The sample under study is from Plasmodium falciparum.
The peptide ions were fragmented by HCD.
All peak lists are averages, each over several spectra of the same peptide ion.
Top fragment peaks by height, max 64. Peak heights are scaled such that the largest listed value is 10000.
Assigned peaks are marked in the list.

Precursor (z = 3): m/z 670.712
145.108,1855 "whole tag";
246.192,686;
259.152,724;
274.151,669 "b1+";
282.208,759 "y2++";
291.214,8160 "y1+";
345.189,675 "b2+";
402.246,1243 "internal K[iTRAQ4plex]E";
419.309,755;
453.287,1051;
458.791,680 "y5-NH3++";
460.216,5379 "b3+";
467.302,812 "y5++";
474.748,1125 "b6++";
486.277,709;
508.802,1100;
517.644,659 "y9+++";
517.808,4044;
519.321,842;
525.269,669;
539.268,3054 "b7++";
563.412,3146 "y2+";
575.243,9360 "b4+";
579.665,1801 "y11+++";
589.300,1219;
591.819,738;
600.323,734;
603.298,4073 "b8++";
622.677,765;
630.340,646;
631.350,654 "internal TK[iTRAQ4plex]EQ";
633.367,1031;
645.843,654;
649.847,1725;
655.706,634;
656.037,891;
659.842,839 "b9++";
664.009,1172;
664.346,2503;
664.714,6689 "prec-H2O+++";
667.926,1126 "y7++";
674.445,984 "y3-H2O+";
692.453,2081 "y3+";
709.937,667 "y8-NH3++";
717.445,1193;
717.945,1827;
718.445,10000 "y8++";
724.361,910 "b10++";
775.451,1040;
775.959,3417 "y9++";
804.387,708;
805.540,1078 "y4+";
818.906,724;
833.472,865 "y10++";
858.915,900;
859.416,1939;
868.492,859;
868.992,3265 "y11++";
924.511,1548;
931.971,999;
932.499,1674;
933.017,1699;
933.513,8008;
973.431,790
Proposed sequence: [iTRAQ4plex]-EADDTK[iTRAQ4plex]EQIEK[iTRAQ4plex]K[iTRAQ4plex] (prob. 99%)
PTMs: an iTRAQ 4-plex tag on the N-terminus, an iTRAQ 4-plex tag on K6, an iTRAQ 4-plex tag on K11 and an iTRAQ 4-plex tag on K12; Molecular formula: C75[13C]12H148N20[15N]4O29; Calculated monoisotopic mass: 2009.1128 Da; Backbone bonds with an ion: 11 of 11; Order not shown by the fragments: none